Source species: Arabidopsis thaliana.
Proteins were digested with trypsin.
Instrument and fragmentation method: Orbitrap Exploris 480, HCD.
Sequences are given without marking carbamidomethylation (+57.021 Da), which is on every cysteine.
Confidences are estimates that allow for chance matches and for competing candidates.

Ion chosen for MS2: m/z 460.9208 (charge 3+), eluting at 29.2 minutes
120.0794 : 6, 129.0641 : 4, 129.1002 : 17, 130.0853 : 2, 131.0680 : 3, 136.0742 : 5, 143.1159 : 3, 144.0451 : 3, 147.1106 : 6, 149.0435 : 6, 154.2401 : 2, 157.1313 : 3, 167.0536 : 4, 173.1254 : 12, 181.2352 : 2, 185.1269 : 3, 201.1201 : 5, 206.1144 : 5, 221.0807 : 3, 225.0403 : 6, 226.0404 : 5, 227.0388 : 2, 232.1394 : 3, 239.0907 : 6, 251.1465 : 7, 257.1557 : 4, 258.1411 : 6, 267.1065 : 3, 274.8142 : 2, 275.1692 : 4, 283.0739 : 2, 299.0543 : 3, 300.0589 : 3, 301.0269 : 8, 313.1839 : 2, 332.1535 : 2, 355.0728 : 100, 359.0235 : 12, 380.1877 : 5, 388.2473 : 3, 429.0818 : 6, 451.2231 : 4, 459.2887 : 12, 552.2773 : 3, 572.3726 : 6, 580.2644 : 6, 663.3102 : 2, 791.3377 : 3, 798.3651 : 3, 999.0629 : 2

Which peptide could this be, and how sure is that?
{"LHEAETQLALQK": "99%"}

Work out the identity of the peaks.
y1-H2O at 129.1002, y1-NH3 at 130.0853, y1 at 147.1106, b2 at 251.1465, y2-H2O at 257.1557, y2-NH3 at 258.1411, y2 at 275.1692, b6-H2O++ at 332.1535, b3 at 380.1877, y3 at 388.2473, b4 at 451.2231, y4 at 459.2887, y5 at 572.3726, b5 at 580.2644

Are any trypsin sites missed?
Zero missed sites.

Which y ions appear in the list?
y1, y2, y3, y4 and y5.

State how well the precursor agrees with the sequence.
A theoretical m/z of 460.9209 puts the error at -0.2 ppm.